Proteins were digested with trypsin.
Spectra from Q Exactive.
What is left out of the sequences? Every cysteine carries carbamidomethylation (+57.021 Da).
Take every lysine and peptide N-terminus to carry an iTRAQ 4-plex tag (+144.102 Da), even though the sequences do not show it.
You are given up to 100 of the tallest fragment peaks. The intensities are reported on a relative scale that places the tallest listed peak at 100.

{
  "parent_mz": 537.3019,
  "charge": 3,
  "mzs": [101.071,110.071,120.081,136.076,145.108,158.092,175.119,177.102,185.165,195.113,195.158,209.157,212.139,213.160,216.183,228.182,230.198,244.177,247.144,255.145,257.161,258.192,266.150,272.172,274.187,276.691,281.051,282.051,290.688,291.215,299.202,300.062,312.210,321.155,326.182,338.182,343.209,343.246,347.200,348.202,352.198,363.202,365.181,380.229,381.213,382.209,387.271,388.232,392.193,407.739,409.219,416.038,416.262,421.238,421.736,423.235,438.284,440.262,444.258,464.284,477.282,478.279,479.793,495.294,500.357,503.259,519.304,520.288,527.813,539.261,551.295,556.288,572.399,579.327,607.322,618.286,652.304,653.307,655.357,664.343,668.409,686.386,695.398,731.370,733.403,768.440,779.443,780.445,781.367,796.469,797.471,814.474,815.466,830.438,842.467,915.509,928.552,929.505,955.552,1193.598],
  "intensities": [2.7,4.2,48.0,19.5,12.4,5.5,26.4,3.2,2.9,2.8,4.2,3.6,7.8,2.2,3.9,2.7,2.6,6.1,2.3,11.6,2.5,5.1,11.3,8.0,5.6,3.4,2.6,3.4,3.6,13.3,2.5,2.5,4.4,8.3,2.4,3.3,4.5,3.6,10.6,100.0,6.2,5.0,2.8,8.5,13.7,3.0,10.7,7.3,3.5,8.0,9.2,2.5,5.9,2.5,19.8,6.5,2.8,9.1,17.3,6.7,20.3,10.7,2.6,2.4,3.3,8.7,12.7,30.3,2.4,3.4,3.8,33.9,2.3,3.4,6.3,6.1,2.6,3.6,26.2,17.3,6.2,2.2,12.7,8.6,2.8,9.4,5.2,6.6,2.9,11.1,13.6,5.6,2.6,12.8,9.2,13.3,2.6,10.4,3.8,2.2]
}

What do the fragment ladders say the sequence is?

The precursor is at m/z 537.3019, its charge is 3+, and its neutral mass is 1608.884 Da.

The y-ion series, read from the C-terminus, with a start of 19.018 (water plus a proton):
y1 175.119: +156.101 = R
y2 338.182: +163.063 = Y
y3 409.219: +71.037 = A
y4 556.288: +147.069 = F
y5 655.357: +99.069 = V
y6 768.440: +113.083 = L/I
y7 915.509: +147.069 = F
y9 1193.598: +278.089 = possibly D + Y, or F + M, or M + M(+15.99)
Last y -> MH+ (whole peptide): 416.29 = K(+144.10) with the terminal +144.10

b ions: N-terminus first, starting mass one proton (1.007):
b(n) 695.398: +694.391 = a gap, left open
b(n) 842.467: +147.069 = F
b(n) 955.552: +113.085 = L/I

Sequence with mass gaps: K[gap 278.089]FLVFAYR. I and L are not distinguished.

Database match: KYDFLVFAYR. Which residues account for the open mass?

278.089 Da is YD, whose residues add up to 278.090.
The whole peptide comes to 1608.891 Da, against 1608.884 measured.

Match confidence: secure
Peak labels: 120.081 [imm F], 136.076 [imm Y], 145.108 [cleaved tag], 158.092 [y1-17], 175.119 [y1], 185.165 [int. LV-28], 209.157 [b1^2], 213.160 [int. LV], 247.144 [int. VF], 290.688 [b2^2], 321.155 [y2-17], 338.182 [y2], 348.202 [b3^2], 392.193 [y3-17], 409.219 [y3], 421.736 [b4^2], 478.279 [b5^2], 519.304 [b6-17^2], 527.813 [b6^2], 539.261 [y4-17], 556.288 [y4], 655.357 [y5], 695.398 [b3], 768.440 [y6], 814.474 [a4], 842.467 [b4], 915.509 [y7], 955.552 [b5], 1193.598 [y9]